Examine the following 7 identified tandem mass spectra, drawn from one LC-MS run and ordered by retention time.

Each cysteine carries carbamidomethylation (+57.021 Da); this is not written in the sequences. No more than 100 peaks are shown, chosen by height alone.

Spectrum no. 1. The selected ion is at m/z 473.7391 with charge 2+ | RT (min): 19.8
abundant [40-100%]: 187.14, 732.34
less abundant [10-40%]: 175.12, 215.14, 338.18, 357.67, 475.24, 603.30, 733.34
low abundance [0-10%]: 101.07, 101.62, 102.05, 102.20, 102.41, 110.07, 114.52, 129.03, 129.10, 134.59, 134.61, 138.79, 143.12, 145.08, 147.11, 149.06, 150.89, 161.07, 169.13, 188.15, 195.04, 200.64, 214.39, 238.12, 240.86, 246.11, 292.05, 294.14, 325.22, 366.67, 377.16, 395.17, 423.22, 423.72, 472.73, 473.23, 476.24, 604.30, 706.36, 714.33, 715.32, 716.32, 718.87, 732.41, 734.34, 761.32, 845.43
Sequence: TLEQHYR - 99%
Peak labels:
101.07 imm. Q
102.05 imm. E
110.07 imm. H
175.12 y1
187.14 a2
188.15 a2 13C
215.14 b2
338.18 y2
357.67 y5-H2O++
366.67 y5++
377.16 int(EQH-H2O)
395.17 int(EQH)
423.22 y6++
423.72 y6++ 13C
603.30 y4
604.30 y4 13C
714.33 y5-H2O
715.32 y5-NH3
716.32 y5-NH3 13C
732.34 y5
733.34 y5 13C
734.34 y5 13C2
845.43 y6

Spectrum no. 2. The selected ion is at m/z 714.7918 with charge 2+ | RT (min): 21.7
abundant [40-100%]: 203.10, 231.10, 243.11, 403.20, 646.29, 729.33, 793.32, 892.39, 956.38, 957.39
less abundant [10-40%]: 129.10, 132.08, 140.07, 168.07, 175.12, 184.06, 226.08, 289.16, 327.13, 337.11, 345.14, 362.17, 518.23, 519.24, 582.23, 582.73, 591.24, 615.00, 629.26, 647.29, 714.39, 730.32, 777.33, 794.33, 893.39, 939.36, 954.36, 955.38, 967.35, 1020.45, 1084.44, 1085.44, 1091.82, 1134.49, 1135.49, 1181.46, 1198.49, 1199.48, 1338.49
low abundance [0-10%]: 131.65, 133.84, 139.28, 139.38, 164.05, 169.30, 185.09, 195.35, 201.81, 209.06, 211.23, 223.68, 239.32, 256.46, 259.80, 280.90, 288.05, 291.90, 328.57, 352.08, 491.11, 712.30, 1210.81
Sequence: TENQYM[Oxidation]QDNNR - 99%
Peak labels:
175.12 y1
203.10 a2
231.10 b2
243.11 int(NQ)
289.16 y2
327.13 b3-H2O
345.14 b3
403.20 y3
518.23 y4
519.24 y4 13C
629.26 y5-NH3
646.29 y5
647.29 y5 13C
729.33 y6-CH4SO
730.32 y6-CH4SO 13C
793.32 y6
794.33 y6 13C
892.39 y7-CH4SO
893.39 y7-CH4SO 13C
939.36 y7-NH3
956.38 y7
957.39 y7 13C
1020.45 y8-CH4SO
1084.44 y8
1085.44 y8 13C
1134.49 y9-CH4SO
1135.49 y9-CH4SO 13C
1181.46 y9-NH3
1198.49 y9
1199.48 y9 13C

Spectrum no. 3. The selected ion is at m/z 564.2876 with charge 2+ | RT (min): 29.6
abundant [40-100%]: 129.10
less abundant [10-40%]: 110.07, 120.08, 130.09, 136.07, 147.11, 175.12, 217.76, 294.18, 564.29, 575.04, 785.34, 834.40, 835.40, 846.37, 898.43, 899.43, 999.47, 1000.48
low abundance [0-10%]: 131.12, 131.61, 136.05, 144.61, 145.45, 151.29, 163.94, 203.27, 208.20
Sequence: KTLNDFDFK - 99%
Peak labels:
120.08 imm. F
129.10 y1-H2O
130.09 y1-NH3
147.11 y1
294.18 y2
564.29 precursor++
785.34 y6
834.40 b7
835.40 b7 13C
898.43 y7
899.43 y7 13C
999.47 y8
1000.48 y8 13C

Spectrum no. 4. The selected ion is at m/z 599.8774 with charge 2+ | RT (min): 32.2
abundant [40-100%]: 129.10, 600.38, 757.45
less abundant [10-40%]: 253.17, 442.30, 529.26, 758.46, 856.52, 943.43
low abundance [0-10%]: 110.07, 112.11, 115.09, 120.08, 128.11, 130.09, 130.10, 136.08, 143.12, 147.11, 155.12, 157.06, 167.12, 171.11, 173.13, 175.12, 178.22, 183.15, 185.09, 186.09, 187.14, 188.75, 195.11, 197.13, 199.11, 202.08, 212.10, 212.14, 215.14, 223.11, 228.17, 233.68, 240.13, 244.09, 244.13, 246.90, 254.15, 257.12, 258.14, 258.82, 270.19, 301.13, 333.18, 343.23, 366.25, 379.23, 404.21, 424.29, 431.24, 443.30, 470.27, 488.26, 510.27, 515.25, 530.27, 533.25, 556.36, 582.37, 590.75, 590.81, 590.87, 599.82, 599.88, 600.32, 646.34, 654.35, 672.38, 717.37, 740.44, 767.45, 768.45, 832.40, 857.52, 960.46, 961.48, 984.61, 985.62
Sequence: TLKVPVALTTR - 90%
Peak labels:
175.12 y1
187.14 a2
197.13 b2-H2O
215.14 b2
343.23 b3
379.23 y7++
424.29 b4-H2O
442.30 b4
443.30 b4 13C
590.87 precursor-H2O++
599.88 precursor++
740.44 y7-NH3
757.45 y7
758.46 y7 13C
856.52 y8
857.52 y8 13C
984.61 y9
985.62 y9 13C

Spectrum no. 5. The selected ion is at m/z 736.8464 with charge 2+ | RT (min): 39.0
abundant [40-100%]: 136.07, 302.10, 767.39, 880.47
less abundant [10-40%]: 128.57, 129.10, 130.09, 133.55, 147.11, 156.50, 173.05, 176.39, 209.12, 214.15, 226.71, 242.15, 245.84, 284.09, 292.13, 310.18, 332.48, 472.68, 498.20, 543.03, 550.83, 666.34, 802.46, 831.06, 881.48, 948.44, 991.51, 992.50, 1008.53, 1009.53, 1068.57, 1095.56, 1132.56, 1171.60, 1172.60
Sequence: DGEYQLTDQLYK - 99%
Peak labels:
129.10 y1-H2O
130.09 y1-NH3
136.07 imm. Y
147.11 y1
173.05 b2
214.15 int(QL-CO)
242.15 int(QL)
284.09 b3-H2O
292.13 int(YQ)
302.10 b3
310.18 y2
666.34 y5
767.39 y6
880.47 y7
881.48 y7 13C
991.51 y8-NH3
992.50 y8-NH3 13C
1008.53 y8
1009.53 y8 13C
1171.60 y9
1172.60 y9 13C

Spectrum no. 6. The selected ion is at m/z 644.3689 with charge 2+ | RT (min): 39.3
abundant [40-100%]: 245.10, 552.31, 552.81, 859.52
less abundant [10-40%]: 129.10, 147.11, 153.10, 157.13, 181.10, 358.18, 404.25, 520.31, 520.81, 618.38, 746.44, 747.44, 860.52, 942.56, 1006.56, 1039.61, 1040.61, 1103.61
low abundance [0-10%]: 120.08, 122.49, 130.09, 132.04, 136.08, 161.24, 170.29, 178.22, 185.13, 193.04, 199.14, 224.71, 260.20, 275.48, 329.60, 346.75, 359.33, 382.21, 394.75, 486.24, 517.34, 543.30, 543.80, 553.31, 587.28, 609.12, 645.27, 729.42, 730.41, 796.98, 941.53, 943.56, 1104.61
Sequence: ALPM[Oxidation]IQTIGSLK - 99%
Peak labels:
129.10 y1-H2O
130.09 y1-NH3
147.11 y1
157.13 a2
185.13 b2
245.10 int(PM[Oxidation])
260.20 y2
358.18 int(LPM[Oxidation])
404.25 y4
517.34 y5
520.31 y10-CH4SO++
520.81 y10-CH4SO++ 13C
543.30 y10-H2O++
543.80 y10-H2O++ 13C
552.31 y10++
552.81 y10++ 13C
553.31 y10++ 13C2
587.28 int(PM[Oxidation]IQT)
618.38 y6
729.42 y7-NH3
746.44 y7
747.44 y7 13C
859.52 y8
860.52 y8 13C
942.56 y9-CH4SO
943.56 y9-CH4SO 13C
1006.56 y9
1039.61 y10-CH4SO
1040.61 y10-CH4SO 13C
1103.61 y10
1104.61 y10 13C

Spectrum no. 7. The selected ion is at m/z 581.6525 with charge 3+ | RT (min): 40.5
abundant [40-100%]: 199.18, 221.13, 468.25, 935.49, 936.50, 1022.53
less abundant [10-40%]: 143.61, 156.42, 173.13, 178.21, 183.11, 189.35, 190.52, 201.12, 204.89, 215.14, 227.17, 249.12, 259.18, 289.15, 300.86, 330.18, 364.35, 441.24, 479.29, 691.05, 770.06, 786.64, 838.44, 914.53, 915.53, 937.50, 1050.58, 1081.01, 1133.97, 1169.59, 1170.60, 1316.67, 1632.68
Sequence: IIVTFFSPSGYEVRK - 90%
Peak labels:
173.13 int(VT-CO)
183.11 int(VT-H2O)
199.18 a2
201.12 int(VT)
221.13 int(TF-CO)
227.17 b2
249.12 int(TF)
468.25 y8++
838.44 y7
935.49 y8
936.50 y8 13C
937.50 y8 13C2
1022.53 y9
1169.59 y10
1170.60 y10 13C
1316.67 y11

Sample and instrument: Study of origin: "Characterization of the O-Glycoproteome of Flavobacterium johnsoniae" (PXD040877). The sample was sourced from Flavobacterium johnsoniae UW101. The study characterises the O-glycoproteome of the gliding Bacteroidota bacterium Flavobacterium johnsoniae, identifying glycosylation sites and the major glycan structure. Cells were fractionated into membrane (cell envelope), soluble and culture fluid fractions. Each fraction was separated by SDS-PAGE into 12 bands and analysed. The sample: strain: UW101; extract: SDS-PAGE gel bands, trypsin digest. The enzyme used for digestion was trypsin. Acquisition instrument: Orbitrap Fusion Lumos.